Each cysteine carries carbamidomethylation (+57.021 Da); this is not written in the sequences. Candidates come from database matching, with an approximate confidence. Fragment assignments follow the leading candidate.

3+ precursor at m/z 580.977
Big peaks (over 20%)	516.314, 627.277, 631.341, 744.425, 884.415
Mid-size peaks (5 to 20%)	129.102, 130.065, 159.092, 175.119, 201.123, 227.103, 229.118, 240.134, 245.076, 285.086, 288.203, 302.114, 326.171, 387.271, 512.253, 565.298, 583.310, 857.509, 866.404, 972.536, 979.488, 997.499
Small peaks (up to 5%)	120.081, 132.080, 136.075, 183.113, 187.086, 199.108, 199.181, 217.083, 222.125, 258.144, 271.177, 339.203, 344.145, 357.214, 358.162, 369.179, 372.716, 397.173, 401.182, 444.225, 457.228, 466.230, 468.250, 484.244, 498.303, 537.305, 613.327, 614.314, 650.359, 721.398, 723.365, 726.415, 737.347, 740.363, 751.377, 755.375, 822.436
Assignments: y1 +R 175.119; y2 +I 288.203; y3 +V 387.271; y4 +E 516.314; y5 +D 631.341; y6 +L 744.425; y6^2+ 372.716; y7 +I 857.509; y8 +D 972.536; b2 +EK 258.144; b4 +PE 484.244; b5 +V 583.310; b7 +WD 884.415; b8 +I 997.499; y2-NH3 271.177; y4-H2O 498.303; y5-H2O 613.327; y5-NH3 614.314; y6-H2O 726.415; b2-H2O 240.134; b4-H2O 466.230; b5-H2O 565.298; b6-H2O 751.377; b7-H2O 866.404; b8-H2O 979.488; int. PE-CO 199.108; int. EV-CO 201.123; int. DE-CO 217.083; int. PE 227.103; int. EV 229.118; int. DE 245.076; int. WD 302.114; int. PEV 326.171; int. DEV 344.145; int. LDE 358.162; int. VWD 401.182; int. DILD 457.228; int. PEVW 512.253; int. PEVWD 627.277; int. PEVWDI 740.363; immonium W 159.092
Possible peptides:
1. EKPEVWDILDEVIR [0.99]
Modified residues: none
Cleavages seen: 11 of 13
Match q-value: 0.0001

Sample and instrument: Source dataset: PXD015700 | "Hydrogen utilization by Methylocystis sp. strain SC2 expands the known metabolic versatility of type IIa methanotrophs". The material is from Methylocystis hydrogenophila. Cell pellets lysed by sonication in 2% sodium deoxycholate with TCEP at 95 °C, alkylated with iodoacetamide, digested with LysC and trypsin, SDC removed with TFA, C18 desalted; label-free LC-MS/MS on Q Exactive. Digestion was done with trypsin. Data were collected on Q Exactive.